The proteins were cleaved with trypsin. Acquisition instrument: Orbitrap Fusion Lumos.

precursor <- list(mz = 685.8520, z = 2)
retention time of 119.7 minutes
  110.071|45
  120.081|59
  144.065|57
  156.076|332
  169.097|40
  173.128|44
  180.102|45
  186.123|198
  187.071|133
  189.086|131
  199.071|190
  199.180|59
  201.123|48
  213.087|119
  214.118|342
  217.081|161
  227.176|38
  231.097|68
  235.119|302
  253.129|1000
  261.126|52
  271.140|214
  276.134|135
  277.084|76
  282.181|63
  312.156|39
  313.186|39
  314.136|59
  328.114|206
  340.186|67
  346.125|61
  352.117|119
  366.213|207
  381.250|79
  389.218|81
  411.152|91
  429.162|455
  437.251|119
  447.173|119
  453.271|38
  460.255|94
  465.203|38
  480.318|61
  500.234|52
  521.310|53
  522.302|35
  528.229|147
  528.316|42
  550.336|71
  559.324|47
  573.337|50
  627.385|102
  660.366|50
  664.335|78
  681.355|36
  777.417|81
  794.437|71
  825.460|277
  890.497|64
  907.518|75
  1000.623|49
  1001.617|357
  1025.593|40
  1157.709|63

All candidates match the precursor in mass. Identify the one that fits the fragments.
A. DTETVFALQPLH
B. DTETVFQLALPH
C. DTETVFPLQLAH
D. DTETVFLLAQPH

B, sequence DTETVFQLALPH. Matched fragment ions of the b and y series: 7 for A, 9 for B, 6 for C and 7 for D.

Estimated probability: 99%
Ions assigned:
110.071: Imm-H
120.081: Imm-F
156.076: y1+
173.128: internal TV-CO
189.086: a2+
199.071: b2-H2O+
201.123: internal TV
213.087: internal TE-H2O
217.081: b2+
231.097: internal TE
235.119: y2-H2O+
253.129: y2+
276.134: internal FQ
282.181: internal ALP
313.186: internal QLA
328.114: b3-H2O+
346.125: b3+
366.213: y3+
389.218: internal FQL
429.162: b4-H2O+
437.251: y4+
447.173: b4+
460.255: internal FQLA
528.229: b5-H2O+
550.336: y5+
825.460: y7+